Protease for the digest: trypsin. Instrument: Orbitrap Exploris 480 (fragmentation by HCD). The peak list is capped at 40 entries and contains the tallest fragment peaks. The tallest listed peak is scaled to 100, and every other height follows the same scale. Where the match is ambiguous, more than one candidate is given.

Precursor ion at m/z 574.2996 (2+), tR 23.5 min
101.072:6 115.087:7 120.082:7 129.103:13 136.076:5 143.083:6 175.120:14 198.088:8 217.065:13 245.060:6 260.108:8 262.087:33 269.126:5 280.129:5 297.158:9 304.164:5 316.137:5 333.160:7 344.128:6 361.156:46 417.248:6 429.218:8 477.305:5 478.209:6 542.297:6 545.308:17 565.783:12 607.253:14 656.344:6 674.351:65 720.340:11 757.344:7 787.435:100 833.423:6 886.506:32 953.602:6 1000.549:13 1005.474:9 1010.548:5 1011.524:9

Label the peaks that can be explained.
* 101.072 = imm(Q)
* 175.120 = y1
* 198.088 = b2-CH4SO
* 245.060 = b2-NH3
* 262.087 = b2
* 297.158 = b3-CH4SO
* 304.164 = y2
* 333.160 = a3
* 344.128 = b3-NH3
* 361.156 = b3
* 417.248 = y3
* 542.297 = prec-CH4SO++
* 545.308 = y4
* 565.783 = prec-NH3++
* 656.344 = y5-H2O
* 674.351 = y5
* 787.435 = y6
* 886.506 = y7
* 1000.549 = y8

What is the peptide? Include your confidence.
1. M(ox)NVIEQLER (90%)

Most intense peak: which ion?
What appears at m/z 787.435 is y6, namely the last 6 residues (IEQLER), charge 1+.